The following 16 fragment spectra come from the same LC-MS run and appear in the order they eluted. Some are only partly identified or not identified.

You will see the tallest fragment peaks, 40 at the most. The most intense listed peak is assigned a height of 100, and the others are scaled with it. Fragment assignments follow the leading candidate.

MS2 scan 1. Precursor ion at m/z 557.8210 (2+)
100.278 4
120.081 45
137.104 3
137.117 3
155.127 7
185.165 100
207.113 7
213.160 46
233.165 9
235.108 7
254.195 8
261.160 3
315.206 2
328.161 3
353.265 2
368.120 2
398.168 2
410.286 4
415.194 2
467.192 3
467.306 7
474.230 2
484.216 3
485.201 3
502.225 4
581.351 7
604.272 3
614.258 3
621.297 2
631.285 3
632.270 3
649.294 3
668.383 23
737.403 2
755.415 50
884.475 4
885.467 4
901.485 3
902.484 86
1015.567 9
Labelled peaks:
- 120.081: imm F
- 137.117: y(1)-H2O
- 155.127: y(1)
- 185.165: a(2)
- 207.113: int FS-CO
- 213.160: b(2)
- 233.165: int LF-CO
- 235.108: int FS
- 254.195: y(2)
- 261.160: int LF
- 328.161: int NGGV
- 353.265: y(3)
- 410.286: y(4)
- 467.306: y(5)
- 581.351: y(6)
- 668.383: y(7)
- 737.403: y(8)-H2O
- 755.415: y(8)
- 884.475: y(9)-H2O
- 902.484: y(9)
- 1015.567: y(10)
Top hit: VLFSSNGGVVK[Label:13C(6)15N(2)]
How sure: 99%
Mods: a heavy SILAC label on K11 | Calculated monoisotopic mass: 1113.6274 Da | Precursor mass error: +0.1 ppm | Stretches of unproven order: none

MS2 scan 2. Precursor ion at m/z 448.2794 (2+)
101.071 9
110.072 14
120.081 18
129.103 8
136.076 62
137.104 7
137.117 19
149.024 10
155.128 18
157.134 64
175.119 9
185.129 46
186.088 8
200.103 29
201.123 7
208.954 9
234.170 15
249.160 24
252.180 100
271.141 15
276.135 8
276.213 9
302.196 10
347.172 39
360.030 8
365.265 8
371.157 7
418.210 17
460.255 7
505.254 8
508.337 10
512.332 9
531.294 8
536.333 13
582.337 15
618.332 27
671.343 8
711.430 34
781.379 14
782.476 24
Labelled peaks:
- 101.071: imm Q
- 120.081: imm F
- 137.117: y(1)-H2O
- 155.128: y(1)
- 157.134: a(2)
- 185.129: b(2)
- 200.103: int AQ
- 234.170: y(2)-H2O
- 252.180: y(2)
- 271.141: int AAQ
- 276.135: int QF
- 347.172: int AQF
- 365.265: y(3)
- 418.210: int AAQF
- 460.255: int AQFI
- 512.332: y(4)
- 531.294: b(5)
- 711.430: y(6)
Top hit: LAAQFIPK[Label:13C(6)15N(2)]
How sure: 99%
Mods: a heavy SILAC label on K8 | Calculated monoisotopic mass: 894.5418 Da | Precursor mass error: +2.7 ppm | Stretches of unproven order: L1-A2, A3-Q4

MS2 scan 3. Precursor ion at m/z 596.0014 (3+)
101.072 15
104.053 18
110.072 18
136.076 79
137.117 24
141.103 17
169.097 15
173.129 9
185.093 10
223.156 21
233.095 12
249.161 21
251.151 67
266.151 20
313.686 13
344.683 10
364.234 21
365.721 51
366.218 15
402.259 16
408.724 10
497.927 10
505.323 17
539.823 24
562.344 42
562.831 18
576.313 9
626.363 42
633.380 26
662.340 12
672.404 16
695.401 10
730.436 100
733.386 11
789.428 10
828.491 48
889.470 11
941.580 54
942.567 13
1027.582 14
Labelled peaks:
- 104.053: imm M
- 137.117: y(1)-H2O
- 233.095: a(2)
- 266.151: int PPA
- 365.721: y(8)++
- 402.259: int K[Label:13C(6)15N(2)]PPA
- 505.323: y(5)
- 562.344: y(6)
- 562.831: y(12)++
- 633.380: y(7)
- 662.340: b(6)
- 695.401: y(15)++
- 730.436: y(8)
Top hit: MEK[Label:13C(6)15N(2)]PPAPPSLPAGPPGVK[Label:13C(6)15N(2)]
How sure: 90%
Mods: a heavy SILAC label on K3 and a heavy SILAC label on K18 | Calculated monoisotopic mass: 1784.9830 Da | Precursor mass error: -0.3 ppm | Stretches of unproven order: M1-K3, P4-A6, P7-L10, P14-K18

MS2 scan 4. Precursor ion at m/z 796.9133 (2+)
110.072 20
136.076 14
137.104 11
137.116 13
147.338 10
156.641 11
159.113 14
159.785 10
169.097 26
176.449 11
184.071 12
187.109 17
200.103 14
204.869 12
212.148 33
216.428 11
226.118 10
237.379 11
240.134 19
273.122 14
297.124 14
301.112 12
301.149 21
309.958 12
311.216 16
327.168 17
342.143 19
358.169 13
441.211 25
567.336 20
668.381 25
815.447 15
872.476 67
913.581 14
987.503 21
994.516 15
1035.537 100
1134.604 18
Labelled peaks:
- 136.076: imm Y
- 137.116: y(1)-H2O
- 159.113: a(2)
- 169.097: b(2)-H2O
- 187.109: b(2)
- 200.103: int AQ
- 212.148: y(2)
- 240.134: b(3)-H2O
- 273.122: int SAN
- 301.149: int NSV
- 311.216: y(3)
- 441.211: b(5)-H2O
- 567.336: y(6)
- 668.381: y(7)
- 815.447: y(8)
- 872.476: y(9)
- 1035.537: y(10)
- 1134.604: y(11)
Top hit: VSANSVYGFTGAQVGK[Label:13C(6)15N(2)]
How sure: 99%
Mods: a heavy SILAC label on K16 | Calculated monoisotopic mass: 1591.8086 Da | Precursor mass error: +2.2 ppm | Stretches of unproven order: V1-S2, A3-S5, G11-Q13, G15-K16

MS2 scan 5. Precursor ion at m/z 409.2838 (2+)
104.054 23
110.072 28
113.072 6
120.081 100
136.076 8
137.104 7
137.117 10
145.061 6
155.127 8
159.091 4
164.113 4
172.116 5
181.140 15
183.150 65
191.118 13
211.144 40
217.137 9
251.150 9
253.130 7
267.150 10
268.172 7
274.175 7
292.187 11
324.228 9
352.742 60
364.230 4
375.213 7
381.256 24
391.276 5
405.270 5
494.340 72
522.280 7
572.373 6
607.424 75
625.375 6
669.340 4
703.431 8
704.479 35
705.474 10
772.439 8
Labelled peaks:
- 164.113: y(1)-NH3
- 181.140: y(1)
- 183.150: a(2)
- 211.144: b(2)
- 268.172: y(2)
- 324.228: b(3)
- 352.742: y(6)++
- 364.230: y(3)-NH3
- 381.256: y(3)
- 494.340: y(4)
- 607.424: y(5)
- 704.479: y(6)
Top hit: LPLLLSR[Label:13C(6)]
How sure: 99%
Mods: a heavy SILAC label on R7 | Calculated monoisotopic mass: 816.5529 Da | Precursor mass error: +0.2 ppm | Stretches of unproven order: none

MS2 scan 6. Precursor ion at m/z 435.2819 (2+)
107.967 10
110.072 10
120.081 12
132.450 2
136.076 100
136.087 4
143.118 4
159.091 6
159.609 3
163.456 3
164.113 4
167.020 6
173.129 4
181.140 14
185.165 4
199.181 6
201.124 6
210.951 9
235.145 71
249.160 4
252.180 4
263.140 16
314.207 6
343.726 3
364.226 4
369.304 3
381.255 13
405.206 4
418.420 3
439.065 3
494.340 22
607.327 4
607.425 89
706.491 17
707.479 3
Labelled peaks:
- 136.076: imm Y
- 164.113: y(1)-NH3
- 173.129: int LS-CO
- 181.140: y(1)
- 201.124: int LS
- 235.145: a(2)
- 263.140: b(2)
- 314.207: int LLS
- 364.226: y(3)-NH3
- 381.255: y(3)
- 494.340: y(4)
- 607.425: y(5)
- 706.491: y(6)
Top hit: YVLLSIR[Label:13C(6)]
How sure: 99%
Mods: a heavy SILAC label on R7 | Calculated monoisotopic mass: 868.5478 Da | Precursor mass error: +1.7 ppm | Stretches of unproven order: S5-I6

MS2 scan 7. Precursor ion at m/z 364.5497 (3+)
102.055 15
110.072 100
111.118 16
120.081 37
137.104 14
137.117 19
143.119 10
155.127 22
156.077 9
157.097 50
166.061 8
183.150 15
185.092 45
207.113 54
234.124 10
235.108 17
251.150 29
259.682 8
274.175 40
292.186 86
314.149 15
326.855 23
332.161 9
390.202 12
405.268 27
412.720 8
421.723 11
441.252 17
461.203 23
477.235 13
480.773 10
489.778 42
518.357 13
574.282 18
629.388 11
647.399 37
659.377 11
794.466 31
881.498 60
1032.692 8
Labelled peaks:
- 102.055: imm E
- 110.072: imm H
- 120.081: imm F
- 137.117: y(1)-H2O
- 155.127: y(1)
- 157.097: int PS-CO
- 183.150: a(2)
- 185.092: int PS
- 207.113: int SF-CO
- 235.108: int SF
- 251.150: int LH
- 259.682: y(4)++
- 274.175: y(2)-H2O
- 292.186: y(2)
- 314.149: int PSF-H2O
- 326.855: y(8)+++
- 332.161: int PSF
- 390.202: int FEL
- 405.268: y(3)
- 441.252: y(7)++
- 461.203: int PSFE
- 477.235: int SFEL
- 480.773: y(8)-H2O++
- 489.778: y(8)++
- 518.357: y(4)
- 574.282: b(5)
- 629.388: y(5)-H2O
- 647.399: y(5)
- 794.466: y(6)
- 881.498: y(7)
Top hit: LPSFELLHK[Label:13C(6)15N(2)]
How sure: 99%
Mods: a heavy SILAC label on K9 | Calculated monoisotopic mass: 1090.6266 Da | Precursor mass error: +0.6 ppm | Stretches of unproven order: none

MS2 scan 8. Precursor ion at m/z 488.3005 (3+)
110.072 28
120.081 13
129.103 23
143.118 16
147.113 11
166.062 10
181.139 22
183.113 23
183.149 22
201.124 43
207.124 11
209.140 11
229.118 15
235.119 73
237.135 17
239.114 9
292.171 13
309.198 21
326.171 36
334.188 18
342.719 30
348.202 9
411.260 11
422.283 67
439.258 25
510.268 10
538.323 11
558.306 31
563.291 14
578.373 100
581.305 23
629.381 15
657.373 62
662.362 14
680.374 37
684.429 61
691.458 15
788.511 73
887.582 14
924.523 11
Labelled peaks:
- 110.072: imm H
- 181.139: y(1)
- 201.124: a(2)
- 207.124: int PH-CO
- 209.140: int HV-CO
- 229.118: b(2)
- 235.119: int PH
- 237.135: int HV
- 292.171: y(2)-NH3
- 309.198: y(2)
- 334.188: int PHV
- 348.202: int LPH
- 411.260: a(4)
- 422.283: y(3)
- 439.258: b(4)
- 558.306: b(5)-H2O
- 578.373: y(5)
- 657.373: b(6)-H2O
- 691.458: y(6)
- 788.511: y(7)
- 887.582: y(8)
- 924.523: b(9)-H2O
Top hit: EVLPHVPLGVIQR[Label:13C(6)]
How sure: 99%
Mods: a heavy SILAC label on R13 | Calculated monoisotopic mass: 1461.8763 Da | Precursor mass error: +2.3 ppm | Stretches of unproven order: E1-V2, L3-P4, G9-V10

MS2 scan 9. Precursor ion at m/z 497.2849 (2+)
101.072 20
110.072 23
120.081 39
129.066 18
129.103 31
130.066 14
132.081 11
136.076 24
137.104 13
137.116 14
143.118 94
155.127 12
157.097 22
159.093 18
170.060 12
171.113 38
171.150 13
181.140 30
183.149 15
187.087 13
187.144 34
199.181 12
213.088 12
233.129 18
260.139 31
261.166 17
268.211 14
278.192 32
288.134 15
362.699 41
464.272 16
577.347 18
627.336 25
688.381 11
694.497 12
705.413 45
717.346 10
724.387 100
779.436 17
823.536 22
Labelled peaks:
- 129.103: a(2)
- 136.076: imm Y
- 157.097: b(2)
- 159.093: imm W
- 181.140: y(1)
- 261.166: y(2)-NH3
- 278.192: y(2)
- 362.699: y(5)++
- 464.272: y(3)
- 627.336: y(4)
- 724.387: y(5)
Top hit: GVLPYWPR[Label:13C(6)]
How sure: 99%
Mods: a heavy SILAC label on R8 | Calculated monoisotopic mass: 992.5539 Da | Precursor mass error: +1.3 ppm | Stretches of unproven order: G1-V2

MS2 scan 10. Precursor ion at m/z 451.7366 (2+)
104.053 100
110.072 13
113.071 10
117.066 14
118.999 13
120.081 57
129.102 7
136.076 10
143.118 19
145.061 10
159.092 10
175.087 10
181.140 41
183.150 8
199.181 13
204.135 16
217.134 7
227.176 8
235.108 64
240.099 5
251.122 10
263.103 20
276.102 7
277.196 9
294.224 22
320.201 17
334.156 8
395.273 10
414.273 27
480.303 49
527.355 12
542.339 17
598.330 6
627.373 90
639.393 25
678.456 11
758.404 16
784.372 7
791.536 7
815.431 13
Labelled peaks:
- 104.053: imm M
- 117.066: a(2)
- 120.081: imm F
- 145.061: b(2)
- 159.092: imm W
- 181.140: y(1)
- 276.102: b(3)
- 277.196: y(2)-NH3
- 294.224: y(2)
- 334.156: int FW
- 480.303: y(3)
- 627.373: y(4)
- 815.431: y(6)
Top hit: SGMFWLR[Label:13C(6)]
How sure: 99%
Mods: a heavy SILAC label on R7 | Calculated monoisotopic mass: 901.4576 Da | Precursor mass error: +1.2 ppm | Stretches of unproven order: none

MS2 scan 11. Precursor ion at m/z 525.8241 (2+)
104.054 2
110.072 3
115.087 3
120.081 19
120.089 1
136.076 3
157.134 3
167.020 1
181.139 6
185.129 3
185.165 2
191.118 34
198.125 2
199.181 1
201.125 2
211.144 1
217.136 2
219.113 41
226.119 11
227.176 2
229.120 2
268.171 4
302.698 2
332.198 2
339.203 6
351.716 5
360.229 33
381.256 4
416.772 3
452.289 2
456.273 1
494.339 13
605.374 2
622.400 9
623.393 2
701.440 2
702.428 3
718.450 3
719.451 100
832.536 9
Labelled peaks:
- 120.081: imm F
- 181.139: y(1)
- 191.118: a(2)
- 198.125: int PQ-CO
- 199.181: int LL-CO
- 201.125: int LS
- 211.144: int IP
- 219.113: b(2)
- 226.119: int PQ
- 227.176: int LL
- 268.171: y(2)
- 302.698: y(5)-H2O++
- 332.198: b(3)
- 339.203: int IPQ
- 351.716: y(6)-NH3++
- 360.229: y(6)++
- 381.256: y(3)
- 416.772: y(7)++
- 452.289: int IPQL
- 494.339: y(4)
- 605.374: y(5)-NH3
- 622.400: y(5)
- 701.440: y(6)-H2O
- 702.428: y(6)-NH3
- 719.451: y(6)
- 832.536: y(7)
Top hit: AFIPQLLSR[Label:13C(6)]
How sure: 99%
Mods: a heavy SILAC label on R9 | Calculated monoisotopic mass: 1049.6329 Da | Precursor mass error: +0.7 ppm | Stretches of unproven order: A1-F2

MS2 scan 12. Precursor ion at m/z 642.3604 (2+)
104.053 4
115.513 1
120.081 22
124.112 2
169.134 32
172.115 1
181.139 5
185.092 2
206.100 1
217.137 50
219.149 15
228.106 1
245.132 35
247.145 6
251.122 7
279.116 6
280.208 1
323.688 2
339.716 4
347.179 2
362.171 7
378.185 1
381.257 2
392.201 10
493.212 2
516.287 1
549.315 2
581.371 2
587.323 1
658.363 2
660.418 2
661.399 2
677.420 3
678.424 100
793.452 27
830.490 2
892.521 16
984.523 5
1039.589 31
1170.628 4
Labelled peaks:
- 104.053: imm M
- 120.081: imm F
- 181.139: y(1)
- 185.092: int PS
- 217.137: a(2)
- 219.149: int FV-CO
- 245.132: b(2)
- 247.145: int FV
- 251.122: int MF-CO
- 279.116: int MF
- 280.208: y(2)
- 339.716: y(6)++
- 362.171: int FVD
- 378.185: int MFV
- 381.257: y(3)
- 392.201: b(3)
- 493.212: int MFVD
- 581.371: y(5)
- 660.418: y(6)-H2O
- 661.399: y(6)-NH3
- 678.424: y(6)
- 793.452: y(7)
- 892.521: y(8)
- 1039.589: y(9)
- 1170.628: y(10)
Top hit: IMFVDPSLTVR[Label:13C(6)]
How sure: 99%
Mods: a heavy SILAC label on R11 | Calculated monoisotopic mass: 1282.7051 Da | Precursor mass error: +0.9 ppm | Stretches of unproven order: S7-L8

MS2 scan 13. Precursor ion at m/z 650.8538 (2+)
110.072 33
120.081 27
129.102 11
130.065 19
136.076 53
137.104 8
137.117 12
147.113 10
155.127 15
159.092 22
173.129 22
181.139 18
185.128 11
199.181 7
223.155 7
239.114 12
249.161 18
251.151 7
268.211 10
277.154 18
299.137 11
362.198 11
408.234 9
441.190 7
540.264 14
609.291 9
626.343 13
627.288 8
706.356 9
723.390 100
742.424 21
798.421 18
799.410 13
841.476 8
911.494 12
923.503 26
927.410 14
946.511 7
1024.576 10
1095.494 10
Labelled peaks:
- 120.081: imm F
- 181.139: y(1)
- 185.128: b(2)
- 742.424: y(6)
- 841.476: y(7)
Top hit: ALM[Oxidation]QVVDFLSR[Label:13C(6)]
How sure: 50%

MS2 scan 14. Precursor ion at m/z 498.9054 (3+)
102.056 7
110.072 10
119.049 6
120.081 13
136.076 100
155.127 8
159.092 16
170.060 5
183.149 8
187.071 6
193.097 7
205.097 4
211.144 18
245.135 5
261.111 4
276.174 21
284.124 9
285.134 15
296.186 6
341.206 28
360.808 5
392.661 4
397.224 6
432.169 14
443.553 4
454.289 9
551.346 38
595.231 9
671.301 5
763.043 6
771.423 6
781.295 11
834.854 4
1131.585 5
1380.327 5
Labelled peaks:
- 102.056: imm E
- 110.072: imm H
- 120.081: imm F
- 136.076: imm Y
- 155.127: y(1)
- 159.092: imm W
- 183.149: int PL-CO
- 187.071: int EG
- 211.144: int PL
- 276.174: y(4)++
- 285.134: b(2)
- 341.206: y(2)
- 397.224: int PLW
- 432.169: b(3)
- 454.289: y(3)
- 551.346: y(4)
- 595.231: b(4)
- 771.423: y(6)
- 781.295: b(6)
Top hit: FHM[Oxidation]YEGYPLWK[Label:13C(6)15N(2)]
How sure: 99%
Mods: oxidation on M3 and a heavy SILAC label on K11 | Calculated monoisotopic mass: 1493.6893 Da | Precursor mass error: +3.4 ppm | Stretches of unproven order: F1-H2

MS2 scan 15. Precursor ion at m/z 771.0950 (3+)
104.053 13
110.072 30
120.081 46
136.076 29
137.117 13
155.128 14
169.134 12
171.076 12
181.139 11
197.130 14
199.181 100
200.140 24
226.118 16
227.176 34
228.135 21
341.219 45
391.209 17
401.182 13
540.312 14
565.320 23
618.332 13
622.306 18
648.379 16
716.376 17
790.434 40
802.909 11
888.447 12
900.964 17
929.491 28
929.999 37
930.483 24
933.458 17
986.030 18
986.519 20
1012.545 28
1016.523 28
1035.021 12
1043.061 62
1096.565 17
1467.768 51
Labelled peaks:
- 104.053: imm M
- 110.072: imm H
- 169.134: int PV-CO
- 181.139: y(1)
- 197.130: int PV
- 199.181: a(2)
- 200.140: int IN-CO
- 226.118: int PQ
- 227.176: b(2)
- 228.135: int IN
- 341.219: b(3)
- 391.209: int GPVH
- 565.320: y(5)
- 648.379: b(13)++
- 790.434: y(7)
- 802.909: y(15)++
- 900.964: y(17)++
- 929.491: y(18)++
- 929.999: y(18)++ 13C
- 986.030: y(19)++
- 1016.523: y(9)
- 1043.061: y(20)++
- 1467.768: y(14)
Top hit: IINLGPVHPGPLSPEPQPMGVR[Label:13C(6)]
How sure: 90%
Mods: a heavy SILAC label on R22 | Calculated monoisotopic mass: 2310.2614 Da | Precursor mass error: +0.8 ppm | Stretches of unproven order: P6-V7, P9-S13, P14-E15, P16-Q17, P18-V21

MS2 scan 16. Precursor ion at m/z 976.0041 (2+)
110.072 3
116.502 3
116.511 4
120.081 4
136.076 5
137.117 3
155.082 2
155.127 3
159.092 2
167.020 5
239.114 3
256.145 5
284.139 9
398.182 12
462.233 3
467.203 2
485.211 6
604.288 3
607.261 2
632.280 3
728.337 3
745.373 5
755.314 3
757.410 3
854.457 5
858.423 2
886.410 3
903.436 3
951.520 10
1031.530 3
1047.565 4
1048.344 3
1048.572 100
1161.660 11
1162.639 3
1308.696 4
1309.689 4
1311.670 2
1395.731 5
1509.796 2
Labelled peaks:
- 120.081: imm F
- 155.082: int PG
- 159.092: imm W
- 256.145: int PW-CO
- 284.139: int PW
- 398.182: int PWN
- 462.233: int NSFL
- 485.211: int PWNS
- 632.280: int PWNSF
- 757.410: y(7)
- 854.457: y(8)
- 886.410: b(8)-NH3
- 903.436: b(8)
- 951.520: y(9)
- 1031.530: y(10)-NH3
- 1048.572: y(10)
- 1161.660: y(11)
- 1395.731: y(13)
- 1509.796: y(14)
Top hit: SAPWNSFLPPPPPMPGPR[Label:13C(6)]
How sure: 90%
Mods: a heavy SILAC label on R18 | Calculated monoisotopic mass: 1949.9918 Da | Precursor mass error: +1.0 ppm | Stretches of unproven order: S1-W4, S6-F7, P12-R18

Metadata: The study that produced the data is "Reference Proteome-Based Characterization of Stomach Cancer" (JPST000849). Sampled organism(s): Homo sapiens. Quantitative proteomic characterization of stomach (gastric) cancer cell lines using a SILAC-labelled reference proteome as an internal standard. Several gastric cancer cell lines (SNU-1, SNU-5, SNU-16, MKN-45, MKN-74) were analysed with replicates and peptide fractionation. The sample: strain: SNU-1; material: cells; health: stomach cancer; fraction: fraction 7. The protein sample was treated with trypsin for digestion. Measured on Q Exactive (HCD).